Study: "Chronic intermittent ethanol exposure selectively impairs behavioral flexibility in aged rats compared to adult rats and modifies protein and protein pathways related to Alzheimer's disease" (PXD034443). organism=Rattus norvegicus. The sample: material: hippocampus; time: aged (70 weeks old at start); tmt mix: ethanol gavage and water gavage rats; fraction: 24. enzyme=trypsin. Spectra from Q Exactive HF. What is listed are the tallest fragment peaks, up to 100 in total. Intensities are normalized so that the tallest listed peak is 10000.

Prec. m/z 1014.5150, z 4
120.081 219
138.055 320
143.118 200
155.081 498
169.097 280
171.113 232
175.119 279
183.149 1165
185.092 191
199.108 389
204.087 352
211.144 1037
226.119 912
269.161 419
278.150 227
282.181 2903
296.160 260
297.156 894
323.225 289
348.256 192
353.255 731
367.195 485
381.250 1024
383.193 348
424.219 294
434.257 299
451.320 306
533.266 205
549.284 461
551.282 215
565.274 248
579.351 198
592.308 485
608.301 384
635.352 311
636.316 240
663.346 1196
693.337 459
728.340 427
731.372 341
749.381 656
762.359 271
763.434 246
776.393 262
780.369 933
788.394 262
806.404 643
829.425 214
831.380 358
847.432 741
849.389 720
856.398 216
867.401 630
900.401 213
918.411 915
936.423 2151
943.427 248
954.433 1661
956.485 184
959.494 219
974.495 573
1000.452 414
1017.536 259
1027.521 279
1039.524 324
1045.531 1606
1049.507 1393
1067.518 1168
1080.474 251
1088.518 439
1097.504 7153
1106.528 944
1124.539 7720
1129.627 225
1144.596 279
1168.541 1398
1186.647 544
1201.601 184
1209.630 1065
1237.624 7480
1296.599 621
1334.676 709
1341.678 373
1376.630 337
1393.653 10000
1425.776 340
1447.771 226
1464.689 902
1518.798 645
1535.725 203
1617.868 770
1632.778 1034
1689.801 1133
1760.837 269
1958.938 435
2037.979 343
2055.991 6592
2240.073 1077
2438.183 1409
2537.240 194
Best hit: (+304.21)-EN(+0.98)SGSSSIGIPIAVPTPSPPTAGPAAPGAAPGSQYGTMTR
How sure: 0.99
Modified residues: a TMTpro tag on the N-terminus and deamidation on N2
Formula: C169[13C]7H281N45[15N]2O60S
Share of listed intensity explained: 83%
Protein's organism: Rattus norvegicus
Measured neutral mass: 4054.031 Da
Stretches of unproven order: P15-T16, P17-S18, P20-T21, G28-A29, G36-T39
Fragment matches:
143.118	internal IG-CO
155.081	internal GP
169.097	internal PA
171.113	internal IG
175.119	y1
183.149	internal IP-CO
185.092	internal PS
199.108	internal PT
211.144	internal IP
226.119	internal AGP
278.150	internal PTP-H2O
282.181	internal PIA
296.160	internal PTP
297.156	internal AGPA
367.195	internal PPTA
381.250	internal IGIP
383.193	internal PTPS
424.219	internal PPTAG
434.257	b1
549.284	b2
551.282	internal PSPPTA
565.274	y5
579.351	internal PIAVPT
636.316	b3
693.337	b4
728.340	y6
762.359	b5-H2O
780.369	b5
849.389	b6-H2O
856.398	y7
867.401	b6
936.423	b7-H2O
943.427	y8
954.433	b7
1000.452	y9
1039.524	a8
1049.507	b8-H2O
1067.518	b8
1080.474	y10-NH3
1097.504	y10
1106.528	b9-H2O
1124.539	b9
1168.541	y11
1209.630	a10
1237.624	b10
1296.599	y13
1334.676	b11
1376.630	y14-NH3
1393.653	y14
1447.771	b12
1464.689	y15
1518.798	b13
1535.725	y16
1617.868	b14
1632.778	y17
1689.801	y18
1760.837	y19
1958.938	y21
2037.979	y22-H2O
2055.991	y22
2240.073	y24
2438.183	y26
2537.240	y27